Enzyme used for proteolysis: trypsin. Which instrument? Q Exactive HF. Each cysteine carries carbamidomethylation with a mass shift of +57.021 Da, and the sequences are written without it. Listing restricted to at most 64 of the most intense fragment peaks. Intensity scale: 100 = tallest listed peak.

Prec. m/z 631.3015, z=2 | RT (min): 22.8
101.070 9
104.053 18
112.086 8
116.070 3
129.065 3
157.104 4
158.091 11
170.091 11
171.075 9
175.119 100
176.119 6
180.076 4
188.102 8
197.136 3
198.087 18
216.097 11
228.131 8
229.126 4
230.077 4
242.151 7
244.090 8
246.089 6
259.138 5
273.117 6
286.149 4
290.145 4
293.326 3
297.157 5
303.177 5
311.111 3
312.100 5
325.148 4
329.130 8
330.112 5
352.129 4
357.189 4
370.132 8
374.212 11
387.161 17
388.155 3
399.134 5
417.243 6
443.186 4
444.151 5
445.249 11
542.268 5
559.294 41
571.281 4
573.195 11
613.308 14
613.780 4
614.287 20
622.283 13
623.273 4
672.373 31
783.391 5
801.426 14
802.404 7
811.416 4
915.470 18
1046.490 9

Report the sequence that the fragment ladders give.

Precursor (2+) at m/z 631.3015: neutral mass 1260.588 Da.

The y series goes from the C-terminus, and its starting value is water plus a proton (19.018):
y1 175.119: +156.101 = R
y2 303.177: +128.058 = Q
y3 374.212: +71.035 = A
y4 445.249: +71.037 = A
y5 559.294: +114.045 = N
y6 672.373: +113.079 = L/I
y7 801.426: +129.053 = E
y8 915.470: +114.044 = N
Delta mass, final y ion to intact peptide (MH+): 346.13 = tentatively C(+57.02) + W, order unknown

So far the sequence reads [346.13]NELNAAQR, with masses in place of the unread parts. I and L are not distinguished.

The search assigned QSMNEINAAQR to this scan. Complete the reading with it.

346.13 = QSM (calculated 346.131)
Total: 1260.588 Da calculated, 1260.588 Da from the precursor.

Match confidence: confident
Peaks accounted for:
* 175.12 = y1
* 303.18 = y2
* 374.21 = y3
* 445.25 = y4
* 559.29 = y5
* 672.37 = y6
* 801.43 = y7
* 915.47 = y8
* 1046.49 = y9
* 216.10 = b2
* 158.09 = y1-17
* 286.15 = y2-17
* 357.19 = y3-17
* 542.27 = y5-17
* 198.09 = b2-18
* 329.13 = b3-18
* 330.11 = b3-17
* 444.15 = b4-17
* 573.20 = b5-17
* 101.07 = a1
* 188.10 = a2
* 228.13 = internal-IN
* 244.09 = internal-NE
* 246.09 = internal-MN
* 104.05 = Imm-M
* 112.09 = Imm-R-17